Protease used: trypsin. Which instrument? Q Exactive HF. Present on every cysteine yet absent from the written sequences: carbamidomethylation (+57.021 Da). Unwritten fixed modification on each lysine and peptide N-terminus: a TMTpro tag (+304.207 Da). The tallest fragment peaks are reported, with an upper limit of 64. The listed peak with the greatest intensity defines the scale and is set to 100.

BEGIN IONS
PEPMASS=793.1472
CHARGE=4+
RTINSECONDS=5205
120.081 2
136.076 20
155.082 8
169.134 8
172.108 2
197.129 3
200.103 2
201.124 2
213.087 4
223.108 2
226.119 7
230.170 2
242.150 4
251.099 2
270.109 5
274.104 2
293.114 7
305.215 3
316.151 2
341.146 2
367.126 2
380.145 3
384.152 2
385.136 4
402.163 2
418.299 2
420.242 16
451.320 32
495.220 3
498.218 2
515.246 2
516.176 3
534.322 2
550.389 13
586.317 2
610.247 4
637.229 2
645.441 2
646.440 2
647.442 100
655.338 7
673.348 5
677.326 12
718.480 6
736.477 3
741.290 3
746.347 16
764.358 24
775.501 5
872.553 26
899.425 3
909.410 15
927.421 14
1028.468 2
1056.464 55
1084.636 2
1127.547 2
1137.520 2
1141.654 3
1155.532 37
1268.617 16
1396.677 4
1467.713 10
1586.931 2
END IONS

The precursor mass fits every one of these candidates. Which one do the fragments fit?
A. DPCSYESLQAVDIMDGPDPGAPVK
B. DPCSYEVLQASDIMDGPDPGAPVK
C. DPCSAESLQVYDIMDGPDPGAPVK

B fits best.

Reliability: 99%
Annotated peaks: 136.076 = imm. Y | 155.082 = internal GP | 169.134 = internal PV-CO | 172.108 = internal QA-CO | 197.129 = internal PV | 200.103 = internal QA | 213.087 = internal PD | 226.119 = internal PGA | 242.150 = internal LQ | 270.109 = internal DGP | 274.104 = internal ASD | 293.114 = internal YE | 305.215 = whole tag | 316.151 = internal SDI | 341.146 = internal DPGA | 380.145 = internal SYE | 385.136 = internal DGPD | 402.163 = internal QASD | 420.242 = b1+ | 451.320 = y1+ | 550.389 = y2+ | 637.229 = internal PCSYE | 647.442 = y3+ | 677.326 = b3+ | 718.480 = y4+ | 746.347 = b4-H2O+ | 764.358 = b4+ | 775.501 = y5+ | 872.553 = y6+ | 899.425 = a5+ | 909.410 = b5-H2O+ | 927.421 = b5+ | 1028.468 = a6+ | 1056.464 = b6+ | 1084.636 = y8+ | 1137.520 = b7-H2O+ | 1141.654 = y9+ | 1155.532 = b7+ | 1268.617 = b8+ | 1396.677 = b9+ | 1467.713 = b10+